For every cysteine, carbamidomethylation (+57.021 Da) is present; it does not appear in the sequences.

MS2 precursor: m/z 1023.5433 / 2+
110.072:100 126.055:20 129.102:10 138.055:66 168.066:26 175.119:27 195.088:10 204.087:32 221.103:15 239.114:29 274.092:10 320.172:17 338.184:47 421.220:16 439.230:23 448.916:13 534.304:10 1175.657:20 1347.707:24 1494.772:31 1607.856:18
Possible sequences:
  SLHTLFGDK(+114.03)LCTVATLR | 35%
Peak assignments:
y1: 175.119
y9: 1175.657
y11: 1347.707
y12: 1494.772
y13: 1607.856
b3: 338.184
b4: 439.230
b3-H2O: 320.172
b4-H2O: 421.220
b5-H2O: 534.304
internal HT-H2O: 221.103
internal HT: 239.114
imm(H): 110.072

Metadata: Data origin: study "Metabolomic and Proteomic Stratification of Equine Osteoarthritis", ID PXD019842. The sample is from Equus caballus. Synovial fluid treated with hyaluronidase and filtered; native or ProteoMiner-depleted; trypsin (plus Lys-C for depleted) digestion; nanoLC Q Exactive, 60, 90 or 120 min gradients. Experimental condition: material: synovial fluid; extract: native (no depletion). The protease here was trypsin. Spectra were acquired on Q Exactive.